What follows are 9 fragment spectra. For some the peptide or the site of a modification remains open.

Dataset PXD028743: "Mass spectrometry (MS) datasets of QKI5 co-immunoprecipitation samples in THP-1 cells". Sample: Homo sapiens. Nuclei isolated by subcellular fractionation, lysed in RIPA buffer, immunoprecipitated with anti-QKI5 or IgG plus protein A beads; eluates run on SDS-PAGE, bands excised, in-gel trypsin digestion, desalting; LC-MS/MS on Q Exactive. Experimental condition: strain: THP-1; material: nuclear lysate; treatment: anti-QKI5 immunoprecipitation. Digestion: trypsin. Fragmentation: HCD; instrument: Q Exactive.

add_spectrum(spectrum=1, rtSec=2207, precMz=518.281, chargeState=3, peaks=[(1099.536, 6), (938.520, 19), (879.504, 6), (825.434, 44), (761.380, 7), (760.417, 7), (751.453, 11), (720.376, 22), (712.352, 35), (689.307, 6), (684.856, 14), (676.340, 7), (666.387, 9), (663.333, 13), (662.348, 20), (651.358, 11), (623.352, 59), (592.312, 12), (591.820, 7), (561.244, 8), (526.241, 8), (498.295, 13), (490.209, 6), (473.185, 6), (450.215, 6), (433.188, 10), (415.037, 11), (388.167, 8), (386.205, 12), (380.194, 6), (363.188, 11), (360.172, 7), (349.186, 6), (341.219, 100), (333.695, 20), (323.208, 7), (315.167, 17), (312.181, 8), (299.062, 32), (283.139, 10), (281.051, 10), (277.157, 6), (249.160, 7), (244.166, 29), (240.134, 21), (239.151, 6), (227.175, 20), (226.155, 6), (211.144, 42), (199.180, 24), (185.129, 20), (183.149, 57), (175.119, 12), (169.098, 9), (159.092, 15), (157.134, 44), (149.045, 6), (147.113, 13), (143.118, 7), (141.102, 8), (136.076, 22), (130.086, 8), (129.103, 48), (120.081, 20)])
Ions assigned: none
Match: unassigned

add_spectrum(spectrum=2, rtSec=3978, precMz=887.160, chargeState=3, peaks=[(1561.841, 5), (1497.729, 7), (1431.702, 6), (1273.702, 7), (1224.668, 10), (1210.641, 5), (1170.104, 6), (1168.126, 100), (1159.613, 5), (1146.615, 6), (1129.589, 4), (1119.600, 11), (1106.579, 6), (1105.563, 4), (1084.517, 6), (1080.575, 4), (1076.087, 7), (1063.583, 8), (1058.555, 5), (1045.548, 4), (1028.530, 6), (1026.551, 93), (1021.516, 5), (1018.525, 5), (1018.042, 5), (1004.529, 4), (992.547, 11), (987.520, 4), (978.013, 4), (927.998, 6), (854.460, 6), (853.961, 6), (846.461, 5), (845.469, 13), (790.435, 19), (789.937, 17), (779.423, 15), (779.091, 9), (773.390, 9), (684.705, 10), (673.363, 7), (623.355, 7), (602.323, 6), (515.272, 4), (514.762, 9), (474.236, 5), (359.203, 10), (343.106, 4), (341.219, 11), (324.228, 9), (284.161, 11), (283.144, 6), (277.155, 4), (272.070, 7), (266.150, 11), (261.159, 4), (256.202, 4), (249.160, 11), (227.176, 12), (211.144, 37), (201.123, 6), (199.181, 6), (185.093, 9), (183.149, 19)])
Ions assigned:
ion	m/z
a(2)	183.15
internal-PS	185.09
b(2)	211.14
internal-PSV-H2O	266.15
internal-PSV	284.16
b(3)	324.23
internal-PTFQ	474.24
y(5)	602.32
y(21)+++	779.09
y(21)+++ 13C	779.42
y(14)++	789.94
y(14)++ 13C	790.44
y(15)++	853.96
y(15)++ 13C	854.46
y(17)++	978.01
y(18)-NH3++	1018.04
y(18)++	1026.55
b(10)-NH3	1063.58
y(19)++	1076.09
y(9)-NH3	1080.58
y(20)++	1119.60
y(21)-NH3++	1159.61
y(21)++	1168.13
y(22)++	1224.67
b(15)	1561.84
Match: IPIPSVPTFQPSTPVPERLEAVQR selected as M+1 [0.90]
Modifications: none
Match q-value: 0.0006
From protein: Tubulinyl-Tyr carboxypeptidase 1 (VASH1, Q7L8A9)

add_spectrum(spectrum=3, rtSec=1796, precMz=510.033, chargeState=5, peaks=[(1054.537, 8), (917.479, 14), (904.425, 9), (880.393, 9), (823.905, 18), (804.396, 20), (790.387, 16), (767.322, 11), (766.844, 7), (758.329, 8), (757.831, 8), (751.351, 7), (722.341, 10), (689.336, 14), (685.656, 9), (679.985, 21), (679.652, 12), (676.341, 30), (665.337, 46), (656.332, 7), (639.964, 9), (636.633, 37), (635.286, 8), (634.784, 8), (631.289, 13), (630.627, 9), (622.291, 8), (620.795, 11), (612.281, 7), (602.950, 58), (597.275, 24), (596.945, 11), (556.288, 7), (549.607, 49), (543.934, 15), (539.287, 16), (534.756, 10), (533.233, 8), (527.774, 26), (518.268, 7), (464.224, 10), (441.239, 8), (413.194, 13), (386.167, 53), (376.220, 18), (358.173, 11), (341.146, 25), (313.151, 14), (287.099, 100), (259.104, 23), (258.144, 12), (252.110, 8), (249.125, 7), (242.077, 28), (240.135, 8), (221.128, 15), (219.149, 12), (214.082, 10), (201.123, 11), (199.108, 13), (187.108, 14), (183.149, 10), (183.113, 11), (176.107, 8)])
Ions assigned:
ion	m/z
y(2)-NH3	258.14
y(3)	376.22
y(7)++	464.22
y(4)	539.29
y(9)++	556.29
b(6)	676.34
y(11)++	689.34
y(6)	790.39
Match: RGDVFTC[Carbamidomethyl]SVM[Oxidation]HEALHNHYTQK [0.80]; alternatively anything else [0.20]

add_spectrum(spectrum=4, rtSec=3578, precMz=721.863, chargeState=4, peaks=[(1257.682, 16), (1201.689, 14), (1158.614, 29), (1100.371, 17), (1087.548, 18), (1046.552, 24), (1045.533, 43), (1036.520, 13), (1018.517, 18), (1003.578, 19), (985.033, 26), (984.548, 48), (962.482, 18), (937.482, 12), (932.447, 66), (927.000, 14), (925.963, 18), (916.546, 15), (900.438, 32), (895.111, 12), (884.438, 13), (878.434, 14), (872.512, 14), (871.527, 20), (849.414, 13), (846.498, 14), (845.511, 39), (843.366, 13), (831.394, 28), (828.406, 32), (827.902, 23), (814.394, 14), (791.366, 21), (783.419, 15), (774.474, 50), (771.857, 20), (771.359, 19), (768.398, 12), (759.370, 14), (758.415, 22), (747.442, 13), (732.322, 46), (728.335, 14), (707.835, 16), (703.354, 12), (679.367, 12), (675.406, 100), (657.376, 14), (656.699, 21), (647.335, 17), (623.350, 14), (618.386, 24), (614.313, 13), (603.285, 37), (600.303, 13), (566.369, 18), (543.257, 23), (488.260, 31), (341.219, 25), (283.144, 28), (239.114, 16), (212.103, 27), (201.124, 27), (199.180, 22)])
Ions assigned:
ion	m/z
b(5)-H2O++	283.14
y(4)	488.26
b(13)+++	543.26
y(5)	603.29
y(6)	732.32
b(13)++	814.39
y(7)	831.39
b(7)	849.41
y(22)+++	900.44
y(8)	932.45
b(8)	962.48
y(17)++	1018.52
y(9)	1045.53
y(10)	1158.61
y(11)	1257.68
Match: GKPNWEHLNEDLH[Carbamidomethyl]VLITVEDAQNR [0.25]; alternatively GKPNWEHLNE[Carbamidomethyl]DLHVLITVEDAQNR [0.05]; alternatively GKPNWEHLNED[Carbamidomethyl]LHVLITVEDAQNR [0.05]; alternatively anything else [0.65]
Positional isomers that this scan does not fully resolve.

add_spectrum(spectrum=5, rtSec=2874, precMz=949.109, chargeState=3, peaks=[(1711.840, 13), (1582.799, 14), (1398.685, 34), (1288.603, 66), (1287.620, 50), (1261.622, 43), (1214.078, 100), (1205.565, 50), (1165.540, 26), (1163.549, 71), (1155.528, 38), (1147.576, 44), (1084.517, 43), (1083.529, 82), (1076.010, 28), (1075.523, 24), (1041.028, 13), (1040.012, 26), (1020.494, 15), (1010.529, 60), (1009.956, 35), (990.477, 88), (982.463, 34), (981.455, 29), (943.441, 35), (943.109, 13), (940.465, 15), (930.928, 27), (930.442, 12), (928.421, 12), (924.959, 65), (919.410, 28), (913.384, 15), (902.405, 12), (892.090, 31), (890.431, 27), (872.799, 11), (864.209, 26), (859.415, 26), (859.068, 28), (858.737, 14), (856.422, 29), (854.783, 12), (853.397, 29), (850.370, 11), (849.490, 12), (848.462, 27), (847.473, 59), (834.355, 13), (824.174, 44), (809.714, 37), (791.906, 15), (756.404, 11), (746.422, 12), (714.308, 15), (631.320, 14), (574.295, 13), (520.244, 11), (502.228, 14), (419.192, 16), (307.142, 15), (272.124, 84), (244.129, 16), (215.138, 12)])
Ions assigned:
ion	m/z
a(3)	244.13
b(3)	272.12
b(4)	419.19
b(5)-H2O	502.23
b(5)	520.24
y(9)++	574.30
y(10)++	631.32
y(6)	746.42
y(12)++	756.40
y(13)++	791.91
y(7)	847.47
y(14)++	856.42
y(21)+++	858.74
y(21)+++ 13C	859.07
y(15)++	924.96
precursor-H2O+++	943.11
precursor-NH3+++	943.44
y(16)-H2O++	981.46
y(16)++	990.48
y(8)	1010.53
y(17)++	1040.01
y(18)++	1083.53
y(9)	1147.58
y(19)++	1163.55
y(20)-NH3++	1205.57
y(20)++	1214.08
y(10)	1261.62
y(21)++	1287.62
y(11)	1398.69
y(13)	1582.80
y(14)	1711.84
Match: GDVFTC[Carbamidomethyl]SVMHEALHNHYTQK[Formyl]SISR [0.50]; alternatively GDVFTC[Carbamidomethyl]SVMHEALHNHYTQKS[Formyl]ISR [0.15]; alternatively GDVFTC[Carbamidomethyl]SVMHEALHNHYTQKSIS[Formyl]R [0.15]; alternatively anything else [0.20]
Positional isomers that this scan does not fully resolve.

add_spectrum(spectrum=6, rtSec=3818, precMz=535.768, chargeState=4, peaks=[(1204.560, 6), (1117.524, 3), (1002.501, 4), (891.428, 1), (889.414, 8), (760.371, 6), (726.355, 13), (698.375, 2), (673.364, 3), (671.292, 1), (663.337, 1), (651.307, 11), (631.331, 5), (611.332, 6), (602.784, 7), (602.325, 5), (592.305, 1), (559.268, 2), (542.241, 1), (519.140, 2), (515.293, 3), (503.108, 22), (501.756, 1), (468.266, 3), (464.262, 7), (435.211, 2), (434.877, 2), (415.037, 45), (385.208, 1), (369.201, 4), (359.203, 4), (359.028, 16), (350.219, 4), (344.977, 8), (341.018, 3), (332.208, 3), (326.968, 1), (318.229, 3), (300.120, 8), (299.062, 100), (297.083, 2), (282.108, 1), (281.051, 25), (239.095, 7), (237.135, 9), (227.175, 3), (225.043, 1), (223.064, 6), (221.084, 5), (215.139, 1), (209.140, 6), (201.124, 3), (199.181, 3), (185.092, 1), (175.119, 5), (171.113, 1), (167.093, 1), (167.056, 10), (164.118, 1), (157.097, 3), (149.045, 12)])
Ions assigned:
ion	m/z
y(1)	175.12
a(2)	209.14
b(2)	237.14
internal-PSD-H2O	282.11
internal-PSD	300.12
b(3)-H2O	332.21
b(3)	350.22
y(2)	369.20
b(4)	464.26
y(3)	468.27
y(7)++	501.76
y(8)++	559.27
y(9)++	602.78
b(5)	611.33
y(4)	631.33
y(10)++	651.31
internal-PSDIEE	671.29
b(6)	726.36
y(5)	760.37
y(6)	889.41
y(7)	1002.50
y(8)	1117.52
y(9)	1204.56
Match: HVINFDLPSDIEEYVH[Carbamidomethyl]R [0.90]
Modifications: carbamidomethylation on H16
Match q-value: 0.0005

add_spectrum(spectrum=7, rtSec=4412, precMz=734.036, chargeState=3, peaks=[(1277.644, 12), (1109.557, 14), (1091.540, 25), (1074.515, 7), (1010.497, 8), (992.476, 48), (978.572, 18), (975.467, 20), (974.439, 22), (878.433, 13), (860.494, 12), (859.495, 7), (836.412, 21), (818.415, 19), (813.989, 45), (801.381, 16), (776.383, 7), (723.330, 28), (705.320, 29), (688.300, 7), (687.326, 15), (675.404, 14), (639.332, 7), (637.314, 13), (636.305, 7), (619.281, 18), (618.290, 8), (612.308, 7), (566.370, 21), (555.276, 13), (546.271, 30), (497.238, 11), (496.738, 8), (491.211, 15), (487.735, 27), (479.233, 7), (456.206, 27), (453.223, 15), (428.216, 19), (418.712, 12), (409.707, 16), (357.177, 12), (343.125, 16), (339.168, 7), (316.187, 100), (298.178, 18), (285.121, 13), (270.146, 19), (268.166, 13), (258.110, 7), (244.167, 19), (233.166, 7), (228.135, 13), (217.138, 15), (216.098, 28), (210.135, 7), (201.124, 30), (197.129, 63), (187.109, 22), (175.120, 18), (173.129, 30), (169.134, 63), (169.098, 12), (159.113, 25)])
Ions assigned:
ion	m/z
internal-SV-CO	159.11
internal-SV-H2O	169.10
internal-PV-CO	169.13
internal-SV	187.11
internal-PV	197.13
y(2)-H2O	201.12
b(2)	216.10
b(3)-H2O	285.12
y(3)-H2O	298.18
y(3)	316.19
b(4)-NH3	343.13
b(5)-NH3	456.21
b(6)-H2O	618.29
b(6)-NH3	619.28
b(6)	636.31
y(7)-H2O	687.33
b(7)-H2O	705.32
b(7)	723.33
b(8)-H2O	818.42
b(8)	836.41
y(10)-NH3	975.47
y(10)	992.48
b(10)	1010.50
y(11)-NH3	1074.52
y(11)	1091.54
b(11)	1109.56
y(13)	1277.64
Match: QSSGLYSLSSVVSVTSSSQPVT [0.90]
Modifications: none
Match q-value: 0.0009

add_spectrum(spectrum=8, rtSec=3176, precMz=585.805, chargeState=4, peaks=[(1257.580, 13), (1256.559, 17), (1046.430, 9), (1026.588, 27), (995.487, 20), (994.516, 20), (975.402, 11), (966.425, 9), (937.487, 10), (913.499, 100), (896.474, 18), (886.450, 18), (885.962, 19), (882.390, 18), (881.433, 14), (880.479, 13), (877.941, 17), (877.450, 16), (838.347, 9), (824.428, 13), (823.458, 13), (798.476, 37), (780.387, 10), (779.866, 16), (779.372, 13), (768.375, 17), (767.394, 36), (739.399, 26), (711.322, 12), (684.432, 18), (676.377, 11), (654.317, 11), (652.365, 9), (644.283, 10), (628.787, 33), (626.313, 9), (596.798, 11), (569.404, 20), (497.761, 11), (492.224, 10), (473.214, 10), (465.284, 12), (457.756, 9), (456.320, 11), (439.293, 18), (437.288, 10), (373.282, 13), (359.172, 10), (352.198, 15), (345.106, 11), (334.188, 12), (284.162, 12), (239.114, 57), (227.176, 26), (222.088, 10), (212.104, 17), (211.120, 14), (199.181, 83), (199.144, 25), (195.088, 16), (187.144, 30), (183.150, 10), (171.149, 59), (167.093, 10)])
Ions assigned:
ion	m/z
y(3)++	187.14
a(2)	199.18
b(2)	227.18
internal-ITH-H2O	334.19
internal-DND	345.11
internal-ITH	352.20
internal-PNF	359.17
y(3)	373.28
a(4)	437.29
b(4)	465.28
internal-PNFN	473.21
b(9)++	497.76
b(11)-NH3++	596.80
internal-PNFNGN	644.28
b(6)	676.38
b(7)	823.46
b(16)-H2O++	881.43
b(8)	937.49
b(9)	994.52
Match: IITHPNFNGNTLDNDIM[Carbamidomethyl]LIK [0.20]; alternatively IITHPNFNGNTLDND[Carbamidomethyl]IMLIK [0.10]; alternatively IITHPNFNGNTLD[Carbamidomethyl]NDIMLIK [0.10]; alternatively anything else [0.60]
Positional isomers that this scan does not fully resolve.

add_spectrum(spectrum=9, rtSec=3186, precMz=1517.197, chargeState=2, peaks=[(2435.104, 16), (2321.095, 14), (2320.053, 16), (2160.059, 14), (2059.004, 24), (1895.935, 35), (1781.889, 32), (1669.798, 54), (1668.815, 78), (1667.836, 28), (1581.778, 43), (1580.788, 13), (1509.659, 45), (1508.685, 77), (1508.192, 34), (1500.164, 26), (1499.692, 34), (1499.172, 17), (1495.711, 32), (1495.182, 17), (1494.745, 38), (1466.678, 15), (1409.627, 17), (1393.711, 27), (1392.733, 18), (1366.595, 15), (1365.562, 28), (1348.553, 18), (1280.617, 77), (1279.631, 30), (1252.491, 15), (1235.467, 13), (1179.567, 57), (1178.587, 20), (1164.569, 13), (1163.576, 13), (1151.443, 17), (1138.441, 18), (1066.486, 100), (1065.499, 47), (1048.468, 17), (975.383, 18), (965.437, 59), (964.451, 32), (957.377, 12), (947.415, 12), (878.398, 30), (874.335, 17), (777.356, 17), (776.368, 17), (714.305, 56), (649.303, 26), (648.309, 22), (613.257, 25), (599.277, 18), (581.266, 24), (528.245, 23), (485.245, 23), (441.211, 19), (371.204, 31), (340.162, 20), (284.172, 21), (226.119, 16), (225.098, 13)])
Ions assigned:
ion	m/z
internal-SH	225.10
internal-PQ	226.12
y(2)	284.17
internal-PQN	340.16
y(3)	371.20
b(4)	441.21
y(4)	485.25
b(5)	528.25
b(6)-H2O	581.27
b(6)	599.28
internal-PQNSAD	613.26
y(5)	648.31
b(7)	714.31
y(6)	777.36
b(8)	874.34
y(7)	878.40
y(8)-H2O	947.42
b(9)-H2O	957.38
y(8)	965.44
b(9)	975.38
y(9)-H2O	1048.47
y(9)	1066.49
b(10)	1138.44
y(10)	1179.57
b(11)-NH3	1235.47
b(11)	1252.49
y(11)	1280.62
b(12)-NH3	1348.55
b(12)	1365.56
y(12)	1393.71
y(25)-NH3++	1409.63
y(26)++	1466.68
y(13)	1494.75
precursor-H2O++	1508.19
precursor-NH3++	1508.69
y(14)	1581.78
y(15)	1668.82
y(16)	1781.89
y(17)	1895.94
y(18)	2059.00
y(19)	2160.06
y(20)	2320.05
y(21)	2435.10
Match: TPQNSADC[Carbamidomethyl]TYNLSSTLTLTSTQ[Deamidated]YNSHK [0.95]
Modifications: carbamidomethylation on C8 and deamidation on Q22
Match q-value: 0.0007